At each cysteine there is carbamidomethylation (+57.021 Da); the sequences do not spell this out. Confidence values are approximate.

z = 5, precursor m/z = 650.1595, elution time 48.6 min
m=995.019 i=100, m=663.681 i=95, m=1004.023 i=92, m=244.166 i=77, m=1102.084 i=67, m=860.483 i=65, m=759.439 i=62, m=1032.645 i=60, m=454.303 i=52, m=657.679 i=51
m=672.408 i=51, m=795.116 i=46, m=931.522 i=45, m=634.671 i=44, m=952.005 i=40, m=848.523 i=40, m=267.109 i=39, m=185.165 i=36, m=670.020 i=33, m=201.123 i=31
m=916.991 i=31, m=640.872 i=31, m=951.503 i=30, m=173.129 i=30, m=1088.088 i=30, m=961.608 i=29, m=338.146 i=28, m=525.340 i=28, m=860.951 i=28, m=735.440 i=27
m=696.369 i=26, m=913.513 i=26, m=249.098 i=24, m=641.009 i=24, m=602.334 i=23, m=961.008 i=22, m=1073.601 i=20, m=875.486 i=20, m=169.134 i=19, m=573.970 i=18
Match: GELKRGSSLFWRSQSISSPVIATSFAPLPK, 90%
Mods: none; Elemental formula: C148H236N40O42; Theoretical neutral mass: 3245.7561 Da; Precursor mass error: +1.5 ppm; Share of listed intensity explained: 52%; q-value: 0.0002; Protein match: LD43650p (Mtch, Q9V3Y4); Protein's organism: Drosophila melanogaster; Observed mass: 3245.761 Da
Peak annotations: 244.166 is y(2), 454.303 is y(4), 525.340 is y(5), 672.408 is y(6), 759.439 is y(7), 860.483 is y(8), 931.522 is y(9), 573.970 is b(15)³⁺, 916.991 is b(16)²⁺, 1004.023 is b(18)²⁺, 1102.084 is b(20)²⁺, 913.513 is y(9)-H2O, 951.503 is b(17)-H2O²⁺, 995.019 is b(18)-H2O²⁺, 173.129 is SL-CO internal, 201.123 is SL internal, 952.005 is b(17)-H2O²⁺ isotope
Apparently also in the isolation window: EHALLAFTLGVK/2 at m/z 649.88, with 267.109 is b(2), 338.146 is b(3), 735.440 is y(7), 848.523 is y(8), 961.608 is y(9), 1032.645 is y(10)

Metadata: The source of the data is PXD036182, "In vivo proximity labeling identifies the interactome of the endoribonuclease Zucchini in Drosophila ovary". Material from Drosophila melanogaster was analysed. For digestion, trypsin was used. Instrument: Orbitrap Eclipse; fragmentation: HCD.